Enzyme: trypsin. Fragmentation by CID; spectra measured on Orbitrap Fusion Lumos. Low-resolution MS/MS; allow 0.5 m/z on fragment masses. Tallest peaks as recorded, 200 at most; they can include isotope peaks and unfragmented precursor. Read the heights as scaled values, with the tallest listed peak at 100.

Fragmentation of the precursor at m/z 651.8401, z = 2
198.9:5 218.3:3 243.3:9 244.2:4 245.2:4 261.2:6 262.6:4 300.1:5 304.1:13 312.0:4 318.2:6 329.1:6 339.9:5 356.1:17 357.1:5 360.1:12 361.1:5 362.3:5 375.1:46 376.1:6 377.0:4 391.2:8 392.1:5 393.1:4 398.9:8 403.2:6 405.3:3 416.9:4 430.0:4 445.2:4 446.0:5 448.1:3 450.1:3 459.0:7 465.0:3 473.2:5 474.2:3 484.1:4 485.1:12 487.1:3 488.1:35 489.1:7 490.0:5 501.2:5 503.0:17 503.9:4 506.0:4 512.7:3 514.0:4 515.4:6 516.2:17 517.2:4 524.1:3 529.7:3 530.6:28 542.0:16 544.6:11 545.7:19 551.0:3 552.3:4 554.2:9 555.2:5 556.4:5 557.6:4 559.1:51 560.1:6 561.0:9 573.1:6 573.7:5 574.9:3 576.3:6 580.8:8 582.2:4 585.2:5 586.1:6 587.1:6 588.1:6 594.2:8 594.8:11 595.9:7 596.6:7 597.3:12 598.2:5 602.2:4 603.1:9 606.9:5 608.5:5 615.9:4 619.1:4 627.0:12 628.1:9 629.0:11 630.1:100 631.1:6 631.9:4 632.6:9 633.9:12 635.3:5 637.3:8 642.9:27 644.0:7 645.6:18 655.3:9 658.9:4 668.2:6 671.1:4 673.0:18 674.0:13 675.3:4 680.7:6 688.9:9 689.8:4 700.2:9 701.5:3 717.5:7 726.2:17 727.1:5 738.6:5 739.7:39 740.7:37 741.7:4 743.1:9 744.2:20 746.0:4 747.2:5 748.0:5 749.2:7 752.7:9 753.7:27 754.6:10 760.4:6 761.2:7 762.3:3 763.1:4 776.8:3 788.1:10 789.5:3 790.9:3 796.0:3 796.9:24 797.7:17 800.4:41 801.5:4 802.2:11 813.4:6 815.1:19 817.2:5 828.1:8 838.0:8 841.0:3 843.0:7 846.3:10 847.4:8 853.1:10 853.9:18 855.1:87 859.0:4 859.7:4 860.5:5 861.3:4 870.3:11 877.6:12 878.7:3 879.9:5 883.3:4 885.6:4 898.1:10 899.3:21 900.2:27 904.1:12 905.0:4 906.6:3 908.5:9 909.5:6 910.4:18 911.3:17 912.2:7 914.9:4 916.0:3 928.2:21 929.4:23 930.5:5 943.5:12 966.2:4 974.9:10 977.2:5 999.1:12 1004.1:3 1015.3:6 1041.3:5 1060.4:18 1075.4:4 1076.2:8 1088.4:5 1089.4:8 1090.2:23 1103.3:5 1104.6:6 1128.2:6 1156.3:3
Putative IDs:
1. ELMEGIAALAER, 99%
Modifications: none
Calculated monoisotopic mass: 1301.6649 Da
Precursor mass error: +0.5 ppm
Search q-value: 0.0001
Observed mass: 1301.666 Da
Residues the ladder does not order: E1-L2, E11-R12
Peak annotations: [(304.1, "y(2)+ +ER"), (375.1, "y(3)+ +A"), (488.1, "y(4)+ +L"), (559.1, "y(5)+ +A"), (630.1, "y(6)+ +A"), (743.1, "y(7)+ +I"), (800.4, "y(8)+ +G"), (929.4, "y(9)+ +E"), (1060.4, "y(10)+ +M"), (530.6, "y(10)++"), (503.0, "b(4)+"), (673.0, "b(6)+ +GI"), (744.2, "b(7)+ +A"), (815.1, "b(8)+ +A"), (928.2, "b(9)+ +L"), (356.1, "b(3)-H2O+"), (485.1, "b(4)-H2O+"), (910.4, "b(9)-H2O+"), (726.2, "b(7)-H2O+ or y(7)-NH3+"), (642.9, "p-H2O++"), (357.1, "b(3)-H2O+ isotope"), (376.1, "y(3)+ isotope"), (489.1, "y(4)+ isotope"), (503.9, "b(4)+ isotope"), (631.1, "y(6)+ isotope"), (801.5, "y(8)+ isotope"), (930.5, "y(9)+ isotope")]